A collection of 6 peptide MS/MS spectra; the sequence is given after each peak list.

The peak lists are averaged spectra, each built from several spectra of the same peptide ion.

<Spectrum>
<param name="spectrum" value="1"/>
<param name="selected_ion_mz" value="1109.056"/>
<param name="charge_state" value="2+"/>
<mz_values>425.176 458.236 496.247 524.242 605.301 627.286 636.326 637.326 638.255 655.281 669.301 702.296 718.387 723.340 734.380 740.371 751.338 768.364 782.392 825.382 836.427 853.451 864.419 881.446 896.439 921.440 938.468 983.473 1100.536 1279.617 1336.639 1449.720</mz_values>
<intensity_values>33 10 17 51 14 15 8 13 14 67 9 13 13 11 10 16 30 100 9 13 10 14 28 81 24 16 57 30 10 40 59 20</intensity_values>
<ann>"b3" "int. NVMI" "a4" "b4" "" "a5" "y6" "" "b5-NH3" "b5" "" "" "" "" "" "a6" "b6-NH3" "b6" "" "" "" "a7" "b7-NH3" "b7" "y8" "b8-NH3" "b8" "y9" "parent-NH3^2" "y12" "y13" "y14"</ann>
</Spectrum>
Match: YFNVMILGPAQSPYEGGVFK (strong, 90%)

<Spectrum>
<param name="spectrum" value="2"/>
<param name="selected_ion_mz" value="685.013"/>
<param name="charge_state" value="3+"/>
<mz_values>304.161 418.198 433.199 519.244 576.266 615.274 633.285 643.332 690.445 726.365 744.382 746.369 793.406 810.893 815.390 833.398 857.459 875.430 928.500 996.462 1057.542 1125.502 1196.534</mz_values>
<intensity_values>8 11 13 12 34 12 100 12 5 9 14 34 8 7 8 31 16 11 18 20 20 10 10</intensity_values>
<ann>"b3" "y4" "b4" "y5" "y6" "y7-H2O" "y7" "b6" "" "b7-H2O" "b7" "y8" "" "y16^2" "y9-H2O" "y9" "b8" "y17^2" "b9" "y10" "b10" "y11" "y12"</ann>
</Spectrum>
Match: VGFEPITLAEYSLGGTGADR (very strong, 99%)

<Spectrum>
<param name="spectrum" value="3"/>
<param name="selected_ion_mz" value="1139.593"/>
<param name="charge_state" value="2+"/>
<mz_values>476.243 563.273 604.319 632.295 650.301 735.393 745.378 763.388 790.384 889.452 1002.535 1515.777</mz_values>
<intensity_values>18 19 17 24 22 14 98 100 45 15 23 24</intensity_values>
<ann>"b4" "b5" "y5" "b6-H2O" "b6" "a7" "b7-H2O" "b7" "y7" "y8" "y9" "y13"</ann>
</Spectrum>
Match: YALQSSIPWMVLVGESELQK (strong, 90%)

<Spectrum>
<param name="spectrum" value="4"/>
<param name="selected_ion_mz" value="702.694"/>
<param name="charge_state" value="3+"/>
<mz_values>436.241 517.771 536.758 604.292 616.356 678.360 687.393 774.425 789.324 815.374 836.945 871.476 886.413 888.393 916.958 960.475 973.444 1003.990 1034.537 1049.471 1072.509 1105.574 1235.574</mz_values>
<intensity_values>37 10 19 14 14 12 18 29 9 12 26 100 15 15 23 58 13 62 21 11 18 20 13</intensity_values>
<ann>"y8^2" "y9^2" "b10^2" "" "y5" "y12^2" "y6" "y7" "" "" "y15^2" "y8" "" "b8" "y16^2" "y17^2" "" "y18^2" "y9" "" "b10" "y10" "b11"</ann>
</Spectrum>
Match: VSSC(+57.02)GLFHIAYPSALDQLK (very strong, 99%)

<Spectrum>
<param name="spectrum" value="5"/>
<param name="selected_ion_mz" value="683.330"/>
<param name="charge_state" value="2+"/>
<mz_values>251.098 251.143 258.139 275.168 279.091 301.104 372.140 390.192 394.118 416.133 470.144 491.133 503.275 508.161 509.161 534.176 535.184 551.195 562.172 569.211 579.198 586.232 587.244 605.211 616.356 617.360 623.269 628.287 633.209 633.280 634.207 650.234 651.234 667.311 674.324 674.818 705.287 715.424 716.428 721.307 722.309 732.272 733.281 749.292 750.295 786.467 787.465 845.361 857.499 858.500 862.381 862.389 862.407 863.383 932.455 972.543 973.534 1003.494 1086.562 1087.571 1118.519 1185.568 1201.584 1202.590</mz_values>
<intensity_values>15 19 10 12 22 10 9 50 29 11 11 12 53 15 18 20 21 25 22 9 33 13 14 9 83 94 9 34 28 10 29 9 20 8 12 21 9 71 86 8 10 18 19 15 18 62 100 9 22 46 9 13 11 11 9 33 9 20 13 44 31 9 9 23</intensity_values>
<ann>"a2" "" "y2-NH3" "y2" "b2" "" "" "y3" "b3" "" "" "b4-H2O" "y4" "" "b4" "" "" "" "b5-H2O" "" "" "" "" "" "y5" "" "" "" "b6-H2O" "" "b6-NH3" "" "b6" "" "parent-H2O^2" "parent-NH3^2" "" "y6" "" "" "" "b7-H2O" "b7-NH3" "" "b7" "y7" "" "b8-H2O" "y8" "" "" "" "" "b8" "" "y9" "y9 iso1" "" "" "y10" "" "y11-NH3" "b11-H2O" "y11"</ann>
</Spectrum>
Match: YDDN(+0.98)AAVIIDQK (very strong, 99%)

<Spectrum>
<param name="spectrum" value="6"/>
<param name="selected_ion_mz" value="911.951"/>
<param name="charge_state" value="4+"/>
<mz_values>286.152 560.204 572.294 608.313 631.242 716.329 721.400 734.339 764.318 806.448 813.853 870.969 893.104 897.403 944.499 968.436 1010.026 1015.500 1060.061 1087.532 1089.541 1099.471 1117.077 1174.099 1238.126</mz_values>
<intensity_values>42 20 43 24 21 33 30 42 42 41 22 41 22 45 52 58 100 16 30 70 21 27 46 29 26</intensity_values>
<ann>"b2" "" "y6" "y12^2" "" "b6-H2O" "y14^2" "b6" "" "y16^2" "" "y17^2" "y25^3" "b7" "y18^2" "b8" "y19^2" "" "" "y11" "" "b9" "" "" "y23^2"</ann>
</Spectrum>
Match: VWAETFYAMAENNVMFEGILLKPSMVTPGAEAK (strong, 90%)

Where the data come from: Organism(s): Zea mays. Fragmentation technique: CID.